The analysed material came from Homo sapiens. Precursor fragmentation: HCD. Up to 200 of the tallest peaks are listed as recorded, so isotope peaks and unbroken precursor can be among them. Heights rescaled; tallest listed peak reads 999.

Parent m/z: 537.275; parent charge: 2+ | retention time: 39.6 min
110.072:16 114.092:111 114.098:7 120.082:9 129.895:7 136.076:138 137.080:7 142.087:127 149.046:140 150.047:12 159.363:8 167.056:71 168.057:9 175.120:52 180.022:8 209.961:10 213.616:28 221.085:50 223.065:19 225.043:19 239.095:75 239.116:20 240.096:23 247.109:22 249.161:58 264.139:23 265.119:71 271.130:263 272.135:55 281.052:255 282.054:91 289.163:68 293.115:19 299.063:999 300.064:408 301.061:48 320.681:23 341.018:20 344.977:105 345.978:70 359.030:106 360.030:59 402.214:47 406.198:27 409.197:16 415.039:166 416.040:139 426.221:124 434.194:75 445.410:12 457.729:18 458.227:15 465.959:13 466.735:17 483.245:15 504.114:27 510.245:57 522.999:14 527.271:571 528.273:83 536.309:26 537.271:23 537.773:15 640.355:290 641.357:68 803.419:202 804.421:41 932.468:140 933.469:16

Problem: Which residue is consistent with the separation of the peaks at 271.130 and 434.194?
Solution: gap=163.064; residue=tyrosine (Y); residue mass=163.063

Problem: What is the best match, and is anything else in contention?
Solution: [+42.0106]-VEYITHNR
How sure: confident, 99%

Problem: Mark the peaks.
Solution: 527.271 (y4), 640.355 (y5), 271.130 (b2), 803.419 (y6), 932.468 (y7), 136.076 (Imm-Y), 142.087 (b1), 426.221 (y3), 114.092 (a1), 528.273 (y4 isotope), 434.194 (b3), 265.119 (internal-EY-28), 641.357 (y5 isotope), 289.163 (y2), 510.245 (y4-17), 272.135 (b2 isotope), 175.120 (y1), 402.214 (y6^2+), 804.421 (y6 isotope), 406.198 (a3), 320.681 (y5^2+), 537.271 (prec^2+), 264.139 (y4^2+), 239.116 (internal-TH), 293.115 (internal-EY), 457.729 (y7-18^2+), 466.735 (y7^2+), 409.197 (y3-17), 933.469 (y7 isotope), 110.072 (Imm-H), 458.227 (y7-18^2+ isotope), 537.773 (prec^2+ isotope), 137.080 (Imm-Y isotope)